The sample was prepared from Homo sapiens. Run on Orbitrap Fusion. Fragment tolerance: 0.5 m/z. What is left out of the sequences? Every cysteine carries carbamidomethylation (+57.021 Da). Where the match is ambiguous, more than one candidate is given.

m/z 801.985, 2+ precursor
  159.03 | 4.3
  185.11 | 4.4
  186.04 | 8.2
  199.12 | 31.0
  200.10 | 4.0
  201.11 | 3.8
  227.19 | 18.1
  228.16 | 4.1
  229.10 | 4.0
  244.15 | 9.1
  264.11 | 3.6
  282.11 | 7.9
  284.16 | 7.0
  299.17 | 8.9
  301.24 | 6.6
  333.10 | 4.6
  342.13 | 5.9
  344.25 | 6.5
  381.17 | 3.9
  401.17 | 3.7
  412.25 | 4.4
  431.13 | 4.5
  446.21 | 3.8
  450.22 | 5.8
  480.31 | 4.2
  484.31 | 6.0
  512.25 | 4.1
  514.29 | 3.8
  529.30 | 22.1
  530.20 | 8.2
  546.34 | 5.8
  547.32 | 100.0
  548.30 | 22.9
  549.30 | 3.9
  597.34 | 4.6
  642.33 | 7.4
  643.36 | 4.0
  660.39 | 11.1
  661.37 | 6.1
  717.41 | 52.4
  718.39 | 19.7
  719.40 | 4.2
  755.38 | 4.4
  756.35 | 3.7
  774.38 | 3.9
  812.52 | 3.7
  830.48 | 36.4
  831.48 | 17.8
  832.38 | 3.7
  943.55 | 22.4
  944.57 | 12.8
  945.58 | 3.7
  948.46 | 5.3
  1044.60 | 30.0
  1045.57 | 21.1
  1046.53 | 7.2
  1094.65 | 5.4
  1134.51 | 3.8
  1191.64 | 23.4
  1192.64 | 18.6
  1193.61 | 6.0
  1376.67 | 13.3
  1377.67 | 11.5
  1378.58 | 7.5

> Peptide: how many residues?
It contains 15 residues.

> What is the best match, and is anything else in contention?
LLGQFTLIGIPPAPR[Label:13C(6)15N(4)]
Est. probability: 0.99
Other candidates: none close

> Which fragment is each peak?
y1 185.11, a2 199.12, b2 227.19, y2-H2O 264.11, y2 282.11, b3 284.16, b4 412.25, y4 450.22, y5-H2O 529.30, y5-H2O isotope 530.20, y5 547.32, y5 isotope 548.30, y6 or b6 660.39, y7 717.41, y7 isotope 718.39, b7-H2O 755.38, y8-H2O 812.52, y8 830.48, y8 isotope 831.48, y9 or b9 943.55, y10 1044.60, y10 isotope 1045.57, y11 1191.64, y11 isotope 1192.64, y13 1376.67, y13 isotope 1377.67